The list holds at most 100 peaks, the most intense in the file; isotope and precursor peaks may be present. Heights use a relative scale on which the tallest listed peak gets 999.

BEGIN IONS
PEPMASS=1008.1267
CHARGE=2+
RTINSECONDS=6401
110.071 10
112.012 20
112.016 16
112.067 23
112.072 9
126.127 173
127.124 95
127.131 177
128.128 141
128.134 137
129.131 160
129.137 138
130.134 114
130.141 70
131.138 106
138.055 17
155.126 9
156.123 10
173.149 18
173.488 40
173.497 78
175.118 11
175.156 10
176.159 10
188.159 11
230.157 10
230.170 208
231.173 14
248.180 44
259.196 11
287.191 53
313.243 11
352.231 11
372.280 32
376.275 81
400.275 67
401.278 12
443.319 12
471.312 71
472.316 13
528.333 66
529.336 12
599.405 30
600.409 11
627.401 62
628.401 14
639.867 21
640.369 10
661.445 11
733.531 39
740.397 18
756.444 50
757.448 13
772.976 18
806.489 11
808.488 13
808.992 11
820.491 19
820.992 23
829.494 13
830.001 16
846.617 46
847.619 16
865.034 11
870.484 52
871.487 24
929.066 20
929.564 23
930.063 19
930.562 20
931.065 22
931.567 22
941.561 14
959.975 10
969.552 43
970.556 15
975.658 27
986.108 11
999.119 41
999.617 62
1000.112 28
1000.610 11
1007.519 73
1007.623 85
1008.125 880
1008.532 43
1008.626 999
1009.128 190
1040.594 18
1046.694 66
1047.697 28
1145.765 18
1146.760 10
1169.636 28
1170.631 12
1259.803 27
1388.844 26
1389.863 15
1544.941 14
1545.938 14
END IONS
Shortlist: {"(tmt)-GLAGVENVAELK(tmt)K(tmt)": "99%"}
PTMs: a TMT 6/10/11-plex tag on the N-terminus, a TMT 6/10/11-plex tag on K12 and a TMT 6/10/11-plex tag on K13 | Theoretical neutral mass: 2014.2395 Da | Error: -0.3 ppm | Order taken from the database: none
Assignments:
mz,ion
1008.626,precursor^2+ isotope
1008.125,precursor^2+
230.170,whole tag
1009.128,precursor^2+ 2nd isotope
127.131,reporter
126.127,reporter
129.131,reporter
128.128,reporter
129.137,reporter
128.134,reporter
130.134,reporter
131.138,reporter
127.124,reporter
376.275,y1
471.312,b3
130.141,reporter
400.275,b2
1046.694,y5
528.333,b4
999.617,precursor-NH3^2+
627.401,b5
287.191,b1
870.484,b7
756.444,b6
846.617,y3
969.552,b8
999.119,precursor-H2O^2+
733.531,y2
372.280,a2
599.405,a5
1169.636,b10
1047.697,y5 isotope
1000.112,precursor-NH3^2+ isotope
1259.803,y7
975.658,y4
1388.844,y8
871.487,b7 isotope
820.992,b12^2+ isotope
820.491,b12^2+
1040.594,b9
772.976,y10^2+
1145.765,y6
847.619,y3 isotope
970.556,b8 isotope
1545.938,y10 isotope
231.173,whole tag isotope
941.561,a8
1544.941,y10
628.401,b5 isotope
472.316,b3 isotope
808.488,y11^2+
757.448,b6 isotope
401.278,b2 isotope
529.336,b4 isotope
1170.631,b10 isotope
443.319,a3
1000.610,precursor-NH3^2+ 2nd isotope
865.034,y12^2+
259.196,a1
808.992,y11^2+ isotope
600.409,a5 isotope
1146.760,y6 isotope

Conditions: The sample derives from Sus scrofa domesticus. The sample: strain: Large White; material: myocardial tissue. Digest: trypsin. MS/MS on Orbitrap Fusion, fragmentation by HCD.